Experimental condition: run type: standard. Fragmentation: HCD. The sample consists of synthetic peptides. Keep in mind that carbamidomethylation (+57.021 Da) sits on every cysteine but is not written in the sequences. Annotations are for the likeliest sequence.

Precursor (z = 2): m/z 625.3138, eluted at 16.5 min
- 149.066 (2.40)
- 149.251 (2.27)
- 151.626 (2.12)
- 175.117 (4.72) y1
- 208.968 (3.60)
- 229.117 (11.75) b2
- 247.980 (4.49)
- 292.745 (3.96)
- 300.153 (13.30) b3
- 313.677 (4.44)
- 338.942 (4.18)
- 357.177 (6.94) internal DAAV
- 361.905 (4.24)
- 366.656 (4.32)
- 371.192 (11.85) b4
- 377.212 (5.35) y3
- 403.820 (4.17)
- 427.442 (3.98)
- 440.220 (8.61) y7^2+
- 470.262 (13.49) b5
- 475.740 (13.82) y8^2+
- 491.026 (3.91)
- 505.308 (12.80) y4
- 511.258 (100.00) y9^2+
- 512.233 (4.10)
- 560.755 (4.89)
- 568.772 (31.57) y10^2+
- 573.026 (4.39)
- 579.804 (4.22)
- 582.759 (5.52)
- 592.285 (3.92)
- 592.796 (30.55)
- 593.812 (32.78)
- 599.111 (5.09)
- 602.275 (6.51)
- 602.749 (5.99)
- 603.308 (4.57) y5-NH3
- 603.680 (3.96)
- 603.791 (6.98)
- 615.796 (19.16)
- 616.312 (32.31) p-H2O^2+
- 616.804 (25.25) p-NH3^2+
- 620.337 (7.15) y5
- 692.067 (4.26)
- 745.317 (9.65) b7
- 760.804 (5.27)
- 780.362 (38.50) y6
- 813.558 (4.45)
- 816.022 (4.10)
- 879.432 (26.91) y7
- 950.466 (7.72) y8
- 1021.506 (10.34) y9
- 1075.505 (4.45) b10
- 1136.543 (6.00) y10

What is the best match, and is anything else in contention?
IDAAVCDKTTR [high]

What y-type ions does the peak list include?
y1, y3, y4, y5, y6, y7, y8, y9 and y10.

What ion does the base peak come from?
m/z: 511.258 | Ion: y9^2+ | Description: the last 9 residues (AAVCDKTTR), charge 2+

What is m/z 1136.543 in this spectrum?
Ion: y10. m/z: 1136.543. Corresponds to the last 10 residues (DAAVCDKTTR), charge 1+.

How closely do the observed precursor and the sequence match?
Against the calculated m/z of 625.3139, the error is -0.2 ppm.